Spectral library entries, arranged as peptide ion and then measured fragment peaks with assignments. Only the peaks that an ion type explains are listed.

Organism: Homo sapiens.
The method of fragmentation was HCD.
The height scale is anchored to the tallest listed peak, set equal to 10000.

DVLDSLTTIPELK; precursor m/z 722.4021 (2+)
129.102 = 1381 = y1-H2O
130.086 = 753 = y1-NH3
147.113 = 1175 = y1
173.128 = 624 = internal SL-CO
183.113 = 291 = internal SL-H2O
187.108 = 7695 = a2
199.108 = 330 = internal PE-CO
201.124 = 1095 = internal SL
203.066 = 305 = internal DS
215.103 = 6685 = b2
227.102 = 1619 = internal PE
229.118 = 1243 = internal LD
260.196 = 1913 = y2
298.140 = 815 = internal LDS-H2O
316.152 = 676 = internal LDS
328.187 = 1079 = b3
340.187 = 942 = internal IPE
443.212 = 608 = b4
486.293 = 10000 = y4
512.236 = 734 = b5-H2O
530.240 = 327 = b5
599.376 = 1028 = y5
625.318 = 273 = b6-H2O
643.332 = 272 = b6
801.472 = 3696 = y7
1001.585 = 1788 = y9
1116.613 = 1963 = y10
ID confidence: very high